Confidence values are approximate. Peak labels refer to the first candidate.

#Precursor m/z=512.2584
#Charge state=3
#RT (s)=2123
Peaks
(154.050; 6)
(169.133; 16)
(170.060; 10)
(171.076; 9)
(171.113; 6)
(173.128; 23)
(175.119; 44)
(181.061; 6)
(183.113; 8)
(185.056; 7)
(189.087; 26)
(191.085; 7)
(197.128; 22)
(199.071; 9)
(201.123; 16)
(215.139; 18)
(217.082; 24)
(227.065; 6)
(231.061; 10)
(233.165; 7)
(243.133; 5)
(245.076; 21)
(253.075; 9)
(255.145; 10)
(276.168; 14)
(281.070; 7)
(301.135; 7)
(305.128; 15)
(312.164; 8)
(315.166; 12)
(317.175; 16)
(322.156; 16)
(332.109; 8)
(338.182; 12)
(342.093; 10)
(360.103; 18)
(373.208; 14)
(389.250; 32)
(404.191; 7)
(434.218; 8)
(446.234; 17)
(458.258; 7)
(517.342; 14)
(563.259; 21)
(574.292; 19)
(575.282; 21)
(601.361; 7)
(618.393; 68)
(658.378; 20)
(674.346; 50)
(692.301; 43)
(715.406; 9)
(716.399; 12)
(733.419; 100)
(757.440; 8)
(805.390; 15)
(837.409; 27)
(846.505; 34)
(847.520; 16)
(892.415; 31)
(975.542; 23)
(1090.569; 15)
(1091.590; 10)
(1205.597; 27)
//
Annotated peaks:
175.119	y1 +R
276.168	y2 +T
389.250	y3 +L
517.342	y4 +K
618.393	y5 +T
733.419	y6 +D
846.505	y7 +I
975.542	y8 +E
1090.569	y9 +D
1205.597	y10 +D
201.123	b2 +IS
601.361	y5-NH3
715.406	y6-H2O
716.399	y6-NH3
183.113	b2-H2O
173.128	a2
332.109	internal SED
342.093	internal EDD-H2O
360.103	internal EDD
458.258	internal IDTK
Peptide candidates:
* ISEDDEIDTKLTR (99%)
Mods: none
Error: +0.7 ppm
Cleavages seen: 11 of 12
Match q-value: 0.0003
Order taken from the database: I1-S2

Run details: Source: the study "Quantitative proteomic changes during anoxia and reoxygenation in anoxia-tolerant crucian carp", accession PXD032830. The sample: organism: Carassius carassius. Proteolysis: trypsin. The instrument used was Q Exactive.